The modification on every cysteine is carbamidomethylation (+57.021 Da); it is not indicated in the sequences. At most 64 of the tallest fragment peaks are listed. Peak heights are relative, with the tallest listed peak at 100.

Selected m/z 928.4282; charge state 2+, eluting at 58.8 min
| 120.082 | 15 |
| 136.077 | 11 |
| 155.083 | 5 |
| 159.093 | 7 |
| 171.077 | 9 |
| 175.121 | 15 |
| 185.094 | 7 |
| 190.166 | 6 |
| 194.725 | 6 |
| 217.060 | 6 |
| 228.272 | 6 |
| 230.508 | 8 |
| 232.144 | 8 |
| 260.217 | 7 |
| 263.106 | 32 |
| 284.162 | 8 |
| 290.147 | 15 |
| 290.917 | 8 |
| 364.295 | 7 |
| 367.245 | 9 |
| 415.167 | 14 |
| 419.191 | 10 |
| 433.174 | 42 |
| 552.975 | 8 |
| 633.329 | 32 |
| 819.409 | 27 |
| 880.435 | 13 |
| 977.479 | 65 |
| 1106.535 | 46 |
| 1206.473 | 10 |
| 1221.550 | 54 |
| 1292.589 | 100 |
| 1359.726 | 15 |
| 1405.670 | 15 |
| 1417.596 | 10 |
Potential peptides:
1. FDSTIADEGTWTLEDR, 99%
Formula: C80H118N20O31; Mass error: +7.9 ppm; Bond coverage: 11 of 15; Neutral mass: 1854.842 Da
Marked peaks:
| 120.082 | 15 | [immonium F]
| 136.077 | 11 | [?]
| 155.083 | 5 | [?]
| 159.093 | 7 | [immonium W]
| 171.077 | 9 | [?]
| 175.121 | 15 | [y1]
| 185.094 | 7 | [?]
| 190.166 | 6 | [?]
| 194.725 | 6 | [?]
| 217.060 | 6 | [?]
| 228.272 | 6 | [?]
| 230.508 | 8 | [?]
| 232.144 | 8 | [?]
| 260.217 | 7 | [?]
| 263.106 | 32 | [b2]
| 284.162 | 8 | [?]
| 290.147 | 15 | [y2]
| 290.917 | 8 | [?]
| 364.295 | 7 | [?]
| 367.245 | 9 | [?]
| 415.167 | 14 | [?]
| 419.191 | 10 | [y3]
| 433.174 | 42 | [b4-H2O]
| 552.975 | 8 | [?]
| 633.329 | 32 | [y5]
| 819.409 | 27 | [y6]
| 880.435 | 13 | [?]
| 977.479 | 65 | [y8]
| 1106.535 | 46 | [y9]
| 1206.473 | 10 | [?]
| 1221.550 | 54 | [y10]
| 1292.589 | 100 | [y11]
| 1359.726 | 15 | [?]
| 1405.670 | 15 | [y12]
| 1417.596 | 10 | [?]

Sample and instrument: The sample was taken from Homo sapiens. Precursor fragmentation: HCD.